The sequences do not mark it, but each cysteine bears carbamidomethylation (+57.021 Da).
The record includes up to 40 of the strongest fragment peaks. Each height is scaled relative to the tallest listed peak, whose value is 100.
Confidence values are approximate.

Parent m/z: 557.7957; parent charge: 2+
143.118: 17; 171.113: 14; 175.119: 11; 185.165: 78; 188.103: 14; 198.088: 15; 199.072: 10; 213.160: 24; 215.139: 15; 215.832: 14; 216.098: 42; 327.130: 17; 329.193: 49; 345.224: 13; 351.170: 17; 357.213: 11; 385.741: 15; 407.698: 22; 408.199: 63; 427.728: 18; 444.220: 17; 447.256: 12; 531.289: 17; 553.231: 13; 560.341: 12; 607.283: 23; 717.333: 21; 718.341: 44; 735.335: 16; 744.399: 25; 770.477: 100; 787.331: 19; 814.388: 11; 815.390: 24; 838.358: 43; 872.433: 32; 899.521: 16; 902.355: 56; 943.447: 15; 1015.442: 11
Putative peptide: LEQGGVADGLR
Match confidence: 0.90
Chemical formula: C46H79N15O17 | Theoretical neutral mass: 1113.5778 Da | Bond coverage: 4 of 10 | Taxon: Bos taurus | Neutral mass: 1113.577 Da | Stretches of unproven order: L1-Q3, G4-V6, A7-D8, G9-L10
Peaks accounted for: y1 = 175.119, a2 = 215.139, y3 = 345.224, y9-18(2+) = 427.728, y5 = 531.289, y8 = 744.399
Looks chimeric with: NTEPLIQTAK, charge 2, m/z 557.81; its peaks: b2 = 216.098, y4 = 447.256, y5 = 560.341, y7 = 770.477, y8 = 899.521

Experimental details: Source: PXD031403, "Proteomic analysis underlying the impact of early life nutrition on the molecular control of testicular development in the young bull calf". Organism(s): Bos taurus. Sample conditions: material: testes parenchyma. The peptides come from proteins digested with trypsin. Recorded with HCD fragmentation (instrument: Q Exactive).